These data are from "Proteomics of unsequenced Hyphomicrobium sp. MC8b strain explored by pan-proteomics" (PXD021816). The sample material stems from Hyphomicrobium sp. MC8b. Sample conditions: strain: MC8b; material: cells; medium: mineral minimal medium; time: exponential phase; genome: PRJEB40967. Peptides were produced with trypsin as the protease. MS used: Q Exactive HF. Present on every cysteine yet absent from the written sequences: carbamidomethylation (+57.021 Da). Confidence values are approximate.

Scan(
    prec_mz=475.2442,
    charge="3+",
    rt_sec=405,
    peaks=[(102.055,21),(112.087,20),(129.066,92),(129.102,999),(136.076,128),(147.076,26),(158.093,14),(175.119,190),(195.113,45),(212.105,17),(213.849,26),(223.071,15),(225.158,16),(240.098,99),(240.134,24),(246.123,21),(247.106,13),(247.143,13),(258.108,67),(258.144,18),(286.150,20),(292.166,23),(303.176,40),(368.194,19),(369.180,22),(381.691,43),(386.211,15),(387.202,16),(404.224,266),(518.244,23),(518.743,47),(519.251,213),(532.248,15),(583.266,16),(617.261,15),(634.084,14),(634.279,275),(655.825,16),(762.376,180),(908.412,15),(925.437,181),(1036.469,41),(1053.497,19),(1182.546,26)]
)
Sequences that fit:
1. IKEQYKDDTQR, 0.99
PTMs: none
Molecular formula: C60H98N18O22
Precursor error: +0.3 ppm
Share of listed intensity explained: 60%
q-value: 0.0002
From protein: Membrane protein insertase YidC (yidC, N0BHD8)
Neutral mass: 1422.711 Da
Peaks accounted for: immonium E at 102.055; immonium R-NH3 at 112.087; immonium Y at 136.076; y1-NH3 at 158.093; y1 at 175.119; b2-NH3 at 225.158; internal-EQ-H2O at 240.098; internal-KE-H2O at 240.134; internal-EQ at 258.108; internal-KE at 258.144; y2-NH3 at 286.150; internal-YK at 292.166; y2 at 303.176; y6²⁺ at 381.691; y3-H2O at 386.211; y3-NH3 at 387.202; y3 at 404.224; y8-H2O²⁺ at 518.244; y8-NH3²⁺ at 518.743; y4 at 519.251; y9-NH3²⁺ at 583.266; y5 at 634.279; y10²⁺ at 655.825; y6 at 762.376; y7-NH3 at 908.412; y7 at 925.437; y8-NH3 at 1036.469; y8 at 1053.497; y9 at 1182.546